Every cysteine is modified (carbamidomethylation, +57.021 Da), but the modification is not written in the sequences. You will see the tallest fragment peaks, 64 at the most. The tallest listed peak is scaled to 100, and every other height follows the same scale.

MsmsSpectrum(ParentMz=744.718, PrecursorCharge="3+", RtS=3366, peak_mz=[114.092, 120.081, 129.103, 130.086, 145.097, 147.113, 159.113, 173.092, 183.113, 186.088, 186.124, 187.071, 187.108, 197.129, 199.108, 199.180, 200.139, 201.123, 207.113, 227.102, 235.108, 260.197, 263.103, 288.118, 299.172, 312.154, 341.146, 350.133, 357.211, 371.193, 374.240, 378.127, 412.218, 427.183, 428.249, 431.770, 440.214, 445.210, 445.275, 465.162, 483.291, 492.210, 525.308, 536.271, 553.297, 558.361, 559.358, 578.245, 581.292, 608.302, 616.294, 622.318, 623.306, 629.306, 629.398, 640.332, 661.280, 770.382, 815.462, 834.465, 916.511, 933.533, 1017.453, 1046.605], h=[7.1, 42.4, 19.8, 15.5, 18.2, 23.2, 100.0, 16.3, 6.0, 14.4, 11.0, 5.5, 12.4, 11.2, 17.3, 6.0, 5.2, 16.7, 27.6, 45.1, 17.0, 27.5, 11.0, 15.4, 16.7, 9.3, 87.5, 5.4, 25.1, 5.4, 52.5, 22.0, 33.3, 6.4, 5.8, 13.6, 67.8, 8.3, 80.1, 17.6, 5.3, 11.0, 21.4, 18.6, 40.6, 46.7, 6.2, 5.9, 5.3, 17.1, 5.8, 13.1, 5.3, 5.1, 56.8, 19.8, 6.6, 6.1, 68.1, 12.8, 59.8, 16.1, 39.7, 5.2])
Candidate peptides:
  SVPENVLSFDDLTADALANLK | 85%
  SVPENLVSFDDLTADALANLK | 5%
These differ by one swap of neighbours.
Mods: none
Chemical formula: C98H158N24O35
Calculated monoisotopic mass: 2231.1321 Da
Protein: Serine--tRNA ligase, cytoplasmic (SARS1, P49591)
Position in protein: 79-99
Protein's organism: Homo sapiens
Measured neutral mass: 2231.132 Da
Residues whose order the peaks leave open: S1-V2, P3-L12, A14-D15
Explained peaks for the leading candidate: y1+ at 147.113, y2+ at 260.197, y3+ at 374.240, y4+ at 445.275, y5+ at 558.361, y6+ at 629.398, y8+ at 815.462, y9+ at 916.511, b2+ at 187.108, y1-H2O+ at 129.103, y1-NH3+ at 130.086, y3-NH3+ at 357.211, y4-NH3+ at 428.249, b6-H2O+ at 608.302, a2+ at 159.113, TA-CO internal at 145.097, TA internal at 173.092, LS-H2O internal at 183.113, AN internal at 186.088, AD internal at 187.071, VP internal at 197.129, PE-CO internal at 199.108, LS internal at 201.123, SF-CO internal at 207.113, PE internal at 227.102, SF internal at 235.108, FD internal at 263.103, TAD internal at 288.118, LAN internal at 299.172, PEN internal at 341.146, SFD internal at 350.133, ADAL internal at 371.193, FDD internal at 378.127, VPEN internal at 440.214, SFDD internal at 465.162, PENVL internal at 553.297, PENVLS internal at 640.332, imm. F at 120.081

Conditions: The sample was sourced from Homo sapiens. Ions fragmented via HCD.